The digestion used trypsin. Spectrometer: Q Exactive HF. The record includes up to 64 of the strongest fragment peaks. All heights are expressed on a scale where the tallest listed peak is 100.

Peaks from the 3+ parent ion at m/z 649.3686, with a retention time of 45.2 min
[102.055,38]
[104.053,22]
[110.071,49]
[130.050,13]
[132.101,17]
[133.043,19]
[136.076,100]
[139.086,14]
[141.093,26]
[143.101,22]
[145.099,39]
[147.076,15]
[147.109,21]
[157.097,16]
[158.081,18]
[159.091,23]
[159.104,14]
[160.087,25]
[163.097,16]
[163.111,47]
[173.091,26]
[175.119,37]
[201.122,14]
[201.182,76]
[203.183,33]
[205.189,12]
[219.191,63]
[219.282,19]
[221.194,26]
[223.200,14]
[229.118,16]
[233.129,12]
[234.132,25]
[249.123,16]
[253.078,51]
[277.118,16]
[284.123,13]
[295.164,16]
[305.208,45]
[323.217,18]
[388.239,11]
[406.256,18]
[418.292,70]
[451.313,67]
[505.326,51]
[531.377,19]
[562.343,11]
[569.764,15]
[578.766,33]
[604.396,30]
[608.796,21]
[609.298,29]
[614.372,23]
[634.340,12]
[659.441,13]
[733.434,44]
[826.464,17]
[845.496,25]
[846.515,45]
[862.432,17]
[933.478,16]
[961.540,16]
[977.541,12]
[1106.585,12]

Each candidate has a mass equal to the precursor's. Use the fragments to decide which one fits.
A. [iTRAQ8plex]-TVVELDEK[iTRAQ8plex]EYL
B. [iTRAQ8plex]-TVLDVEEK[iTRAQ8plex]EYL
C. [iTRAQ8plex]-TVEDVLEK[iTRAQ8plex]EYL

A: [iTRAQ8plex]-TVVELDEK[iTRAQ8plex]EYL. A count of matched b and y ions gives 9 for A, 7 for B and 6 for C.

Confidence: high, 99%
Matched peaks: y1 = 132.101, y2 = 295.164, b1 = 406.256, b2 = 505.326, b3 = 604.396, b4 = 733.434, b5 = 846.515, b6 = 961.540, b9 2+ = 826.464, imm(E) = 102.055, imm(Y) = 136.076, tag ion = 305.208